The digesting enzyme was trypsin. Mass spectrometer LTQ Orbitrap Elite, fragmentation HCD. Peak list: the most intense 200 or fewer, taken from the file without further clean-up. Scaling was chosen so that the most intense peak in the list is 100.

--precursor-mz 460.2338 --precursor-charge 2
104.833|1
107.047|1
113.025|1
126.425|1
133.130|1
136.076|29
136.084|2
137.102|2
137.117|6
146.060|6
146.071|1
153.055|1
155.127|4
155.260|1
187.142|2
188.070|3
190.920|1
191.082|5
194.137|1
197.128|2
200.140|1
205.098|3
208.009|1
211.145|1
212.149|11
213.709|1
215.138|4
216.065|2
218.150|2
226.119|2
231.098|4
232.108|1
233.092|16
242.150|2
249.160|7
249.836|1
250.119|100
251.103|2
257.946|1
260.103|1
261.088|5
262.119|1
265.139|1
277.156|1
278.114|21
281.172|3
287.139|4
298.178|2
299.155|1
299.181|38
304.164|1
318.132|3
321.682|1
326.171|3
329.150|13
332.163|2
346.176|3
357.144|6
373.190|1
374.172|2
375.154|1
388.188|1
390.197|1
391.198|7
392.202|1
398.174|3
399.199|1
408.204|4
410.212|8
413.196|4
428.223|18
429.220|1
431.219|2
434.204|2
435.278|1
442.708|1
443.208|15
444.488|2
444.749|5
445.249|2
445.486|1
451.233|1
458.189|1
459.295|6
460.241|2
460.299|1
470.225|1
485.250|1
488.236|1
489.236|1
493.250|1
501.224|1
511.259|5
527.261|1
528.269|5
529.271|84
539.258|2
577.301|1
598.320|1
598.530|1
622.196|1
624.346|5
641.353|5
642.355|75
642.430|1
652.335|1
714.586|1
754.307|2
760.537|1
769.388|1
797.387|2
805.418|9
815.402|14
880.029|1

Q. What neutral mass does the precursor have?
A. The value is 918.453 Da, the product of (m/z − 1.00728) and 2.

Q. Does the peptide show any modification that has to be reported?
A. Yes, a heavy SILAC label on K8.

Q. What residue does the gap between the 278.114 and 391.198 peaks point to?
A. Peak-to-peak difference 113.084; matches leucine or isoleucine (L/I), residue mass 113.084.

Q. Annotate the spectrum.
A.
155.127	y1 +K[Label:13C(6)15N(2)]
212.149	y2 +G
299.181	y3 +S
428.223	y4 +E
529.271	y5 +T
265.139	y5++
642.355	y6 +I
321.682	y6++
805.418	y7 +Y
278.114	b2 +NY
391.198	b3 +I
137.117	y1-H2O
194.137	y2-H2O
281.172	y3-H2O
410.212	y4-H2O
511.259	y5-H2O
624.346	y6-H2O
260.103	b2-H2O
261.088	b2-NH3
373.190	b3-H2O
374.172	b3-NH3
250.119	a2
451.233	precursor-H2O++
460.241	precursor++
187.142	int IT-CO
197.128	int IT-H2O
215.138	int IT
231.098	int TE
249.160	int YI-CO
277.156	int YI
318.132	int TES
375.154	int TESG
431.219	int ITES
136.076	imm Y
392.202	b3 isotope
429.220	y4 isotope

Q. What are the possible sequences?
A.
#1 NYITESGK[Label:13C(6)15N(2)] (confidence 0.99)

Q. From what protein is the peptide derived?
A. Small ribosomal subunit protein bS18 (rpsR, P0A7T9), residues 31 to 38.

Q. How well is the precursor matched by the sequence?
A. m/z (calc) = 460.2342; error = -0.8 ppm.

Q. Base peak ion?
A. m/z 250.119 represents a2, namely the first 2 residues (NY), charge 1+, minus CO.